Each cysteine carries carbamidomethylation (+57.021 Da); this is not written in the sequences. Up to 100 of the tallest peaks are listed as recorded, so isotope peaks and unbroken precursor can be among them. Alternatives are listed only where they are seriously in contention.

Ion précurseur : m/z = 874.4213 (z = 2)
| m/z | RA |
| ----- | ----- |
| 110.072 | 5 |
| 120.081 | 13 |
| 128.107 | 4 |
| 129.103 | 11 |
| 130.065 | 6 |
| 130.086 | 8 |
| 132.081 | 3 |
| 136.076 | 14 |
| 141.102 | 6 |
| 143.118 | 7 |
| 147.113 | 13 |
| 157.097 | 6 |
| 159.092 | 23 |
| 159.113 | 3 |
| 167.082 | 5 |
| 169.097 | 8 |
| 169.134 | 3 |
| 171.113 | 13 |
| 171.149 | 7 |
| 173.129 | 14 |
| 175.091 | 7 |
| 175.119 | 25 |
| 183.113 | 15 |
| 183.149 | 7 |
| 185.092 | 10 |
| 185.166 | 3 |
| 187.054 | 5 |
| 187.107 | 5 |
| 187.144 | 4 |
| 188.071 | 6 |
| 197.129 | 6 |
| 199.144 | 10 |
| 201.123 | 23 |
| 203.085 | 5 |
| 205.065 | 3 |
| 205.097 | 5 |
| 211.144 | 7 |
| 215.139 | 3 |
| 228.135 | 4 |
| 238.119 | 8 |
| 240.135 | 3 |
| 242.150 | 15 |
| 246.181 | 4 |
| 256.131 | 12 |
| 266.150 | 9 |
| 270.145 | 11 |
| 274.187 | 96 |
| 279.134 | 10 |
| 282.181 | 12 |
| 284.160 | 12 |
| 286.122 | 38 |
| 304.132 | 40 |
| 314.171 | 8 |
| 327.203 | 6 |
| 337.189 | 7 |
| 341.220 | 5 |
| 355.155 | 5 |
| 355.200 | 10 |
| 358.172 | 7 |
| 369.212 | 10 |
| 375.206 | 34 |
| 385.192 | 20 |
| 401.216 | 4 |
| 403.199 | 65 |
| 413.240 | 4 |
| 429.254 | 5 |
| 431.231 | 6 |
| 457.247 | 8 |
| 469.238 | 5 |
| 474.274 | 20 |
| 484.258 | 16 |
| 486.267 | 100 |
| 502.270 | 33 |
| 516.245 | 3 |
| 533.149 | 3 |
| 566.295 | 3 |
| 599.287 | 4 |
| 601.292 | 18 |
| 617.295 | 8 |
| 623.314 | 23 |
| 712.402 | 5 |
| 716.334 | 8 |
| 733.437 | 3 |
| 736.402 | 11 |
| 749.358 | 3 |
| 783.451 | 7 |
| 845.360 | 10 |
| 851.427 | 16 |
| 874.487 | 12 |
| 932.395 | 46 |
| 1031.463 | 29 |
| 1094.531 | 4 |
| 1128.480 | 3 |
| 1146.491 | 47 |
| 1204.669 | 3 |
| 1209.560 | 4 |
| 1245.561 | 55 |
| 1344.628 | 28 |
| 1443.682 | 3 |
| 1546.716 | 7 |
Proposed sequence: VPTAM[+15.9949]WSGGQDVVADAK (prob. 85%)
PTMs: oxidation on M5
Elemental formula: C75H118N20O26S
Mass error: +1.9 ppm
Explained intensity: 20%
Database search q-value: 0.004
Protein match: Lipase member K (Lipk, Q8BM14)
Observed mass: 1746.828 Da
Explained peaks: y1-H2O (129.103), y1-NH3 (130.086), y1 (147.113), imm(W) (159.092), a2 (169.134), b2 (197.129), y2-NH3 (201.123), a4 (341.220), b4 (369.212), b5 (516.245), b10 (1031.463), b11-H2O (1128.480), b11 (1146.491), b12 (1245.561), b13 (1344.628)

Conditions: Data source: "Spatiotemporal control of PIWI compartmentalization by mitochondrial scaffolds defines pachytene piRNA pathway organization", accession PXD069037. The biological material was derived from Mus musculus. The peptides come from proteins digested with trypsin. Run on Q Exactive. Fragment peaks have been charge-reduced to 1+ wherever their charge could be determined.